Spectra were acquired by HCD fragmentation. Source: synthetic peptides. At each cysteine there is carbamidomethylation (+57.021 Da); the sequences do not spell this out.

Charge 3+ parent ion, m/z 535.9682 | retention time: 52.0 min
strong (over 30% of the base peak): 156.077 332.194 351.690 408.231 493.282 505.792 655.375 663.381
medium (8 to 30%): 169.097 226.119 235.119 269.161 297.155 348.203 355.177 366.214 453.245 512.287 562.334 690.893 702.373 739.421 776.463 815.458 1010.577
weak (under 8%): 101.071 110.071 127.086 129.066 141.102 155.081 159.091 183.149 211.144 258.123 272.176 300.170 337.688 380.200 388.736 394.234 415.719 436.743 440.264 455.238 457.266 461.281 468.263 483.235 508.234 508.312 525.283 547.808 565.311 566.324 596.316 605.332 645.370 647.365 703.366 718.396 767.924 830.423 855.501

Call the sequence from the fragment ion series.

The neutral mass of the precursor (m/z 535.9682, 3+) is 1604.883 Da.

Beginning at water plus a proton (19.018), read the y ions from the C-terminus:
y1 156.077: +137.059 = H
y2 269.161: +113.084 = L/I
y3 366.214: +97.053 = P
y4 453.245: +87.031 = S
y5 566.324: +113.079 = L/I
y6 663.381: +97.057 = P
y7 776.463: +113.082 = L/I
y9 1010.577: +234.114 = a mass that would fit A + Y, or F + S, or H + P
End of the y ladder to MH+: 595.31 = a gap, not read here

b ladder (N-terminus first), start = proton (1.007):
b ion 129.066: +128.059 = a mass that would fit Q, or A + G
b ion 226.119: +97.053 = P
b ion 297.155: +71.036 = A
b ion 483.235: +186.080 = W
b ion 596.316: +113.081 = L/I
b ion 830.423: +234.107 = a mass that would fit A + Y, or F + S, or H + P

From these steps alone: <128.059>PAWL<234.107>LPLSPLH. Leu and Ile weigh the same, so both are written L.

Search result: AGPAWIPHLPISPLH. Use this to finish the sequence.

128.059: AG, 128.059 by calculation
234.107: PH, 234.112 by calculation
The whole peptide comes to 1604.883 Da, against 1604.883 measured.

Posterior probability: 0.99
Fragment assignments: 156.077 [y1], 269.161 [y2], 366.214 [y3], 453.245 [y4], 566.324 [y5], 663.381 [y6], 332.194 [y6²⁺], 776.463 [y7], 388.736 [y7²⁺], 457.266 [y8²⁺], 1010.577 [y9], 505.792 [y9²⁺], 562.334 [y10²⁺], 655.375 [y11²⁺], 690.893 [y12²⁺], 739.421 [y13²⁺], 493.282 [y13³⁺], 767.924 [y14²⁺], 512.287 [y14³⁺], 129.066 [b2], 226.119 [b3], 297.155 [b4], 483.235 [b5], 596.316 [b6], 830.423 [b8], 415.719 [b8²⁺], 348.203 [y3-H2O], 645.370 [y6-H2O], 101.071 [a2], 455.238 [a5], 127.086 [int GP-CO], 141.102 [int PA-CO], 155.081 [int GP], 169.097 [int PA], 183.149 [int IP-CO], 211.144 [int IP], 235.119 [int PH], 258.123 [int AW], 272.176 [int WI-CO], 300.170 [int WI], 355.177 [int PAW], 468.263 [int PAWI], 508.312 [int PISPL], 565.311 [int PAWIP], 702.373 [int PAWIPH], 110.071 [imm. H], 159.091 [imm. W]